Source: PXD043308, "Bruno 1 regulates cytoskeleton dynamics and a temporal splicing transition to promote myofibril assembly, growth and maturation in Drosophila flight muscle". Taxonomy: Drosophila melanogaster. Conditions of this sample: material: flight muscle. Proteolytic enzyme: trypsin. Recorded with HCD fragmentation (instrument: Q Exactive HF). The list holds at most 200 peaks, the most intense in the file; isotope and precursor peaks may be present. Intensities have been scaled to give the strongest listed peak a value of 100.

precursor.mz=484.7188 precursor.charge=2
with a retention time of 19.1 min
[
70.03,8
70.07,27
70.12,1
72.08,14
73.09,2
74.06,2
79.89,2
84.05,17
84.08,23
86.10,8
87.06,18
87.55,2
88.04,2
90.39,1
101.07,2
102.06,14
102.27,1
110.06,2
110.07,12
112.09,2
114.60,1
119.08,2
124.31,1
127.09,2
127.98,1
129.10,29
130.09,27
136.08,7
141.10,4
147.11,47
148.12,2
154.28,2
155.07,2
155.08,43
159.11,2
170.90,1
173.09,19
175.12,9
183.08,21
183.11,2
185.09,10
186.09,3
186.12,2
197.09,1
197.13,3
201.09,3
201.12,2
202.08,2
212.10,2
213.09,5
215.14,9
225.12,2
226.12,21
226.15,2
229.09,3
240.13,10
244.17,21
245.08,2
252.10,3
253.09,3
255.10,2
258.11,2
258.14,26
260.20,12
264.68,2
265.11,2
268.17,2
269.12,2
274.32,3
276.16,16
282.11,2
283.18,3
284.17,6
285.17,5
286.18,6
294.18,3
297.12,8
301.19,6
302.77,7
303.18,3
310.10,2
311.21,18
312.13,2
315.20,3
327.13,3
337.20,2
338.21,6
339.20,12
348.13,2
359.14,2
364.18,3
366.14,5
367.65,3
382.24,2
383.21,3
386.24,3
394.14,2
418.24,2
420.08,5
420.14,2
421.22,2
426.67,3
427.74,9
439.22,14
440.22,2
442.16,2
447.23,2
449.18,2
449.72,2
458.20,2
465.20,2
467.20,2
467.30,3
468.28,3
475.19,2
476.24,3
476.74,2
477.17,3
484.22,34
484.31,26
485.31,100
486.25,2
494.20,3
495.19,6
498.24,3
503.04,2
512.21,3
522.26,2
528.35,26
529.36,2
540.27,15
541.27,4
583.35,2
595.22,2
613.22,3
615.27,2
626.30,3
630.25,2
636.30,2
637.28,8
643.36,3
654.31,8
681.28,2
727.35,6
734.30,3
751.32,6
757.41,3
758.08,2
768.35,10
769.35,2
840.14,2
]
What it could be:
1. EANNTYEK (confident)
Modified residues: none; Formula: C40H61N11O17; Precursor error: -1.7 ppm; Share of listed intensity explained: 34%; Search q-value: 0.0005; Source protein: Laminin subunit gamma-1 (LanB2, P15215); Residues: 1392-1399; Residues whose order the peaks leave open: E1-A2
Fragment ions:
y1: 147.11
y2: 276.16
y3: 439.22
y4: 540.27
y5: 654.31
y6: 768.35
b2: 201.09
y1-18: 129.10
y1-17: 130.09
y2-18: 258.14
y4-18: 522.26
y5-18: 636.30
y5-17: 637.28
y6-17: 751.32
b2-18: 183.08
b3-18: 297.12
b5-18: 512.21
a1: 102.06
a2: 173.09
T immonium: 74.06
E-18 immonium: 84.05
K-17 immonium: 84.08
N immonium: 87.06
Y immonium: 136.08
y1 iso1: 148.12
y3 iso1: 440.22
y4 iso1: 541.27
y6 iso1: 769.35